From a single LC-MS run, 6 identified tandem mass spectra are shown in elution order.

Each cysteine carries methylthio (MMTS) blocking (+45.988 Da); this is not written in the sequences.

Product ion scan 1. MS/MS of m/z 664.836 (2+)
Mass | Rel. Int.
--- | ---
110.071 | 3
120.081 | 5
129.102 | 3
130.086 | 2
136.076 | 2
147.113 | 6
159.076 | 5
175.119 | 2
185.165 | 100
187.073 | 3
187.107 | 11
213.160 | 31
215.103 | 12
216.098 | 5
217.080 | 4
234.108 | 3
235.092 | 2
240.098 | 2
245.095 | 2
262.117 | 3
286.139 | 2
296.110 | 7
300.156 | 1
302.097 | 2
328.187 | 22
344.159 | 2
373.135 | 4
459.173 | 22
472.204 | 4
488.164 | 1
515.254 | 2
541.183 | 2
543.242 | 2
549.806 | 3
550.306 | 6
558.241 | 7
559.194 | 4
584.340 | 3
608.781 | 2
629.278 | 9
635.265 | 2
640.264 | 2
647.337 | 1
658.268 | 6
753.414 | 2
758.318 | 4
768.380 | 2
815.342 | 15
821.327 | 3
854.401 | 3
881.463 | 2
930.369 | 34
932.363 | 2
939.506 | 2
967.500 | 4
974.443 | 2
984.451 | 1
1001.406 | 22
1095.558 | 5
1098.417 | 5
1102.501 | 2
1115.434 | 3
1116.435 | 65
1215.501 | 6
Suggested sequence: DVLFQHGGIQQS, probability 90%
PTMs: none; Share of listed intensity explained: 15%; Source protein: Phosphopantothenoylcysteine decarboxylase (Ppcdc, A0A8I6A6H7); Protein positions: 250-261; Taxon: Rattus norvegicus
Assigned peaks: immonium H = 110.071, immonium F = 120.081, a2 = 187.107, b2 = 215.103, y2-H2O = 216.098, y2-NH3 = 217.080, y2 = 234.108, b3 = 328.187, y3-H2O = 344.159, a9 = 939.506, b9 = 967.500, y9-NH3 = 984.451, b10 = 1095.558

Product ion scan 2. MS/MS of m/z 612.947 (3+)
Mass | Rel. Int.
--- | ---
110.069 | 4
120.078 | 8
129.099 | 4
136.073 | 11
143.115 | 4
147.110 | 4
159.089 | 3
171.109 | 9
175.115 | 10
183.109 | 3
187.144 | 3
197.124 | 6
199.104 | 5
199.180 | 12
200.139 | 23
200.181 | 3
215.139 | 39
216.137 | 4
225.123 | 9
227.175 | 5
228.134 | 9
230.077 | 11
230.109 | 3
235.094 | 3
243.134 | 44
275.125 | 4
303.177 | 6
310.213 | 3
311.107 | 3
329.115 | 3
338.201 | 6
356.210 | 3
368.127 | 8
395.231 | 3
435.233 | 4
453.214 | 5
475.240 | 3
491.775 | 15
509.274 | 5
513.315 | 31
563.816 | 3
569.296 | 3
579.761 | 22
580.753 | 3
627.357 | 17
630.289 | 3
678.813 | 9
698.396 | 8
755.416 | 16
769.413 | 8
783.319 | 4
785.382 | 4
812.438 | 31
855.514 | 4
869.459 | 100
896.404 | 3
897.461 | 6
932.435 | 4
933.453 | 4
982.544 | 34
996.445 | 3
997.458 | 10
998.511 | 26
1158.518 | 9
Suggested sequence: YM[+15.9949]GLPTPEDNLDHYR, probability 90%
PTMs: oxidation on M2; Share of listed intensity explained: 10%; Source protein: Dipeptidyl peptidase 4 (Dpp4, P14740); Protein positions: 671-685; Taxon: Rattus norvegicus
Assigned peaks: immonium H = 110.069, b2 = 311.107, b3 = 368.127, y3 = 475.240, y9 2+ = 579.761, y10 2+ = 630.289, y11 2+ = 678.813, y7 = 932.435, y9 = 1158.518
Further peaks fit a co-eluting peptide: ELLGGGANPLQR, 2+, precursor 612.84. Ions: b2 = 243.134, y2 = 303.177, y4 = 513.315, y5 = 627.357, y6 = 698.396, y7 = 755.416, y8 = 812.438, y9 = 869.459, y10 = 982.544

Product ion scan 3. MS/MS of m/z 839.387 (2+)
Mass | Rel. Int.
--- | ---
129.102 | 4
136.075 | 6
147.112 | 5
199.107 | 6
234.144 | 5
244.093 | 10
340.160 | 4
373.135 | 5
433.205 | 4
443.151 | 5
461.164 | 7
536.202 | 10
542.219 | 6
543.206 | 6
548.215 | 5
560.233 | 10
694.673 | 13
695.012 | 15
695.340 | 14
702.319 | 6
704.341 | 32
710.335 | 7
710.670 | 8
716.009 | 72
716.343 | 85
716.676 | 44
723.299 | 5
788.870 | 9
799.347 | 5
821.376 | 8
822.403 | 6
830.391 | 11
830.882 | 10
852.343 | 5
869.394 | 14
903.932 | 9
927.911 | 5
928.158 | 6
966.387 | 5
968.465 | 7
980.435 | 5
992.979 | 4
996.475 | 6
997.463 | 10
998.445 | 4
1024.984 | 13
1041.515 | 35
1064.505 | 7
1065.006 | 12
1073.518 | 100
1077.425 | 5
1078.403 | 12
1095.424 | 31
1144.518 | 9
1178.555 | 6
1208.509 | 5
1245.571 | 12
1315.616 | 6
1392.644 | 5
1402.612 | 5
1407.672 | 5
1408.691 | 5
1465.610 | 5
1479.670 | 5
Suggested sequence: TPSFTFQGSSNTEFK, probability 90%
PTMs: none; Share of listed intensity explained: 13%; Source protein: E3 SUMO-protein ligase RanBP2 (Ranbp2, A0A8I5YC36); Protein positions: 1743-1757; Taxon: Rattus norvegicus
Assigned peaks: y1-H2O = 129.102, y1 = 147.112, b2 = 199.107, b4 = 433.205, y14 2+ = 788.870, prec-H2O 2+ = 830.391, prec-NH3 2+ = 830.882, y8 = 869.394, y9-NH3 = 980.435, y9 = 997.463, y10 = 1144.518, y11 = 1245.571, y12 = 1392.644, y13 = 1479.670

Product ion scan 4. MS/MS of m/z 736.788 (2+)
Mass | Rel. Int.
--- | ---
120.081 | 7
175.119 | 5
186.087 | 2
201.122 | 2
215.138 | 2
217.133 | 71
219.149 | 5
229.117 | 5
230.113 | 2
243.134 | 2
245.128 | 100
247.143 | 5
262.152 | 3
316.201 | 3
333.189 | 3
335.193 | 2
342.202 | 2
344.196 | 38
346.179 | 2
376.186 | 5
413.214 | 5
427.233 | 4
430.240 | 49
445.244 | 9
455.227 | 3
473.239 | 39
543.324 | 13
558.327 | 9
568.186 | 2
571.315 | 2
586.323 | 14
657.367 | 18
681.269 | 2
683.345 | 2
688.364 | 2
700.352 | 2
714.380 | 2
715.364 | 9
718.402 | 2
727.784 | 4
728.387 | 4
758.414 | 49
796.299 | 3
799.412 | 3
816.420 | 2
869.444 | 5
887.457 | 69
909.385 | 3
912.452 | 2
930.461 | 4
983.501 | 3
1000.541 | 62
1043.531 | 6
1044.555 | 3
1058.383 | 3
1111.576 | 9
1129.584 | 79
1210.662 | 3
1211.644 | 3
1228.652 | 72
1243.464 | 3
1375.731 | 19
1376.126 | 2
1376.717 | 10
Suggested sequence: QTGQCLDIDECR, probability 90%
PTMs: only the fixed ones; Share of listed intensity explained: 3%; Source protein: Fibulin-5 (Fbln5, Q9WVH8); Protein positions: 36-47; Taxon: Rattus norvegicus
Assigned peaks: y1 = 175.119, b2 = 230.113, y4 = 568.186, y5 = 681.269, prec-H2O 2+ = 727.784, y6 = 796.299, y7 = 909.385, y8 = 1058.383, y10 = 1243.464

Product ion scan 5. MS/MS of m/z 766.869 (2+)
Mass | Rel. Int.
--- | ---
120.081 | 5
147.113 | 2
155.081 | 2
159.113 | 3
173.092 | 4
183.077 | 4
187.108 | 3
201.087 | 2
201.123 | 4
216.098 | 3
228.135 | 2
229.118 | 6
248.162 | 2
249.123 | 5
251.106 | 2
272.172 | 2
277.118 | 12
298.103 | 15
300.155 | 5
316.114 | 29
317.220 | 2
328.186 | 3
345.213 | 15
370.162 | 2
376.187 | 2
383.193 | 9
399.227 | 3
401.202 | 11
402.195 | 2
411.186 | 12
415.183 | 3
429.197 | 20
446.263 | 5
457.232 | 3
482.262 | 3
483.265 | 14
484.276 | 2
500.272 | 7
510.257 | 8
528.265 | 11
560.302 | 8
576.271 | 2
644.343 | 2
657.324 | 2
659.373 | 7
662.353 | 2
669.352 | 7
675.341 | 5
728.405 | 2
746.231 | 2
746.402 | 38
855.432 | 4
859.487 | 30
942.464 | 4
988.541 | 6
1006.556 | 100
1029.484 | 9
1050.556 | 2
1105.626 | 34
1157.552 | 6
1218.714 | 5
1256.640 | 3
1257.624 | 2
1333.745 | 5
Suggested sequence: FEVQSSWWPNPR, probability 90%
PTMs: none; Share of listed intensity explained: 14%
Assigned peaks: immonium F = 120.081, a2 = 249.123, y2 = 272.172, b2 = 277.118, b3 = 376.187, y4 = 483.265, y5 = 669.352, y6 = 855.432, y7 = 942.464, y8 = 1029.484, y9 = 1157.552, y10 = 1256.640

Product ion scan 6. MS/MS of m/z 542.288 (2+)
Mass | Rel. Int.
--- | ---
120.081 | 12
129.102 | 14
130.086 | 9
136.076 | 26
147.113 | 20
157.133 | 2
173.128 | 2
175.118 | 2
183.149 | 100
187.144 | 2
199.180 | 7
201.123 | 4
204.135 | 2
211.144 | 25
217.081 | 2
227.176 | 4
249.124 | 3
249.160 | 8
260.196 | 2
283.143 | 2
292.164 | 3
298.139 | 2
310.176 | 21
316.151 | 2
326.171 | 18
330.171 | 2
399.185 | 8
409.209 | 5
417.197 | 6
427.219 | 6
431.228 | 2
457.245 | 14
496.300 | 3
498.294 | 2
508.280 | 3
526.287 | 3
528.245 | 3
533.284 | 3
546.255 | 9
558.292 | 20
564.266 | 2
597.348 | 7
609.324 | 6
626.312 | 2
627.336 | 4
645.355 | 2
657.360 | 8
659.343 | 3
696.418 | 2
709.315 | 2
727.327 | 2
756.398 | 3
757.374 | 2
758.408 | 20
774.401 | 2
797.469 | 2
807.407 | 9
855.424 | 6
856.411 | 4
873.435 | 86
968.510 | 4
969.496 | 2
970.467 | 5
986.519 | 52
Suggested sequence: LYGCIVELK, probability 90%
PTMs: only the fixed ones; Share of listed intensity explained: 15%; Source protein: Poly [ADP-ribose] polymerase (Parp14, F1LZ05); Protein positions: 760-768; Taxon: Rattus norvegicus
Assigned peaks: y1-H2O = 129.102, y1-NH3 = 130.086, immonium Y = 136.076, y1 = 147.113, a2 = 249.160, y2 = 260.196, prec-H2O 2+ = 533.284, y7 = 807.407, y8 = 970.467

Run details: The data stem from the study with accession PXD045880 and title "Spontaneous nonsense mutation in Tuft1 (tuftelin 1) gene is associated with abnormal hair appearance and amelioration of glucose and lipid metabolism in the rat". In terms of species, the sample is from Rattus norvegicus. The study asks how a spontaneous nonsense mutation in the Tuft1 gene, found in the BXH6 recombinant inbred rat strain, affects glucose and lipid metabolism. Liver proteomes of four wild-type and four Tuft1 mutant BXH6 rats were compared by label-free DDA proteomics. Experimental condition: strain: BXH6 recombinant inbred; material: liver; genotype: Tuft1 nonsense mutant. Digested with trypsin. These are HCD spectra acquired on Orbitrap Exploris 480.